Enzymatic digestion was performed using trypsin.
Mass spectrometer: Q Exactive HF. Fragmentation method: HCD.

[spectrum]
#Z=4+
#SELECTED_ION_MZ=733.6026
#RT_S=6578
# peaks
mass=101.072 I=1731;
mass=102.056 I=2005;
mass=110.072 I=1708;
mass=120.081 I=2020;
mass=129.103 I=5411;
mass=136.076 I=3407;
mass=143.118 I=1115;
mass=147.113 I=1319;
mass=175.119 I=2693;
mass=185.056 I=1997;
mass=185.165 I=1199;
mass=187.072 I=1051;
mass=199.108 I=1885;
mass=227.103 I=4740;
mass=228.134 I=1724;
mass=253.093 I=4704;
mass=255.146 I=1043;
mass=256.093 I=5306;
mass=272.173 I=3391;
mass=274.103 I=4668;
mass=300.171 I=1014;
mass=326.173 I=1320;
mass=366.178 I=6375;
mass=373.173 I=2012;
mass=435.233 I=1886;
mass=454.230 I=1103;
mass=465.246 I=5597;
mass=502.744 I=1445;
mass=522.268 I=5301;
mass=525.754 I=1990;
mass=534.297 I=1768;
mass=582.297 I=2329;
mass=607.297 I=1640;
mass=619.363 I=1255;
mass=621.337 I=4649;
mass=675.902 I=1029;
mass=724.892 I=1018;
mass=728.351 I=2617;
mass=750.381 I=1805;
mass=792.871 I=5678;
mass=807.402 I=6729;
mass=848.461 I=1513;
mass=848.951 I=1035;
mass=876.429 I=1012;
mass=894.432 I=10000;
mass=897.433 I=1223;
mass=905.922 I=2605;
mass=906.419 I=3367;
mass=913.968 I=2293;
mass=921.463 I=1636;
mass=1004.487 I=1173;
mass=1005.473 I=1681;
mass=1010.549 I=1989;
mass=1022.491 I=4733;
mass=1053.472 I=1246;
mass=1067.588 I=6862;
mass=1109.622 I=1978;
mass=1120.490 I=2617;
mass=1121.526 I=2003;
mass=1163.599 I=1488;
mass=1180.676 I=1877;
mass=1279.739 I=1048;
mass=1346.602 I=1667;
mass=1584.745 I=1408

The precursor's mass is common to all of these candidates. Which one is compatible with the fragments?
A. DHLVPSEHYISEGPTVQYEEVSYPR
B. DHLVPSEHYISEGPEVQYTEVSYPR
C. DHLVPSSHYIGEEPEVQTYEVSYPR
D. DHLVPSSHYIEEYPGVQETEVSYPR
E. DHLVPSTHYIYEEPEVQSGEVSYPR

DHLVPSTHYIYEEPEVQSGEVSYPR (E). The matched b and y ions number 9 for A, 9 for B, 9 for C, 9 for D and 18 for E.

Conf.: 0.99
What each peak is:
175.119 → y1
272.173 → y2
435.233 → y3
522.268 → y4
621.337 → y5
807.402 → y7
894.432 → y8
1022.491 → y9
253.093 → b2
366.178 → b3
465.246 → b4
750.381 → b7
525.754 → b9^2+
582.297 → b10^2+
728.351 → b12^2+
1584.745 → b13
792.871 → b13^2+
905.922 → b15^2+
255.146 → y2-NH3
876.429 → y8-H2O
1004.487 → y9-H2O
1005.473 → y9-NH3
502.744 → y9-H2O^2+
187.072 → int(GE)
199.108 → int(EP-CO)
227.103 → int(EP)
228.134 → int(VQ)
256.093 → int(SGE-H2O)
274.103 → int(SGE)
326.173 → int(PEV)
373.173 → int(SGEV)
454.230 → int(PEVQ)
101.072 → imm. Q
102.056 → imm. E
110.072 → imm. H
136.076 → imm. Y
906.419 → b15^2+ isotope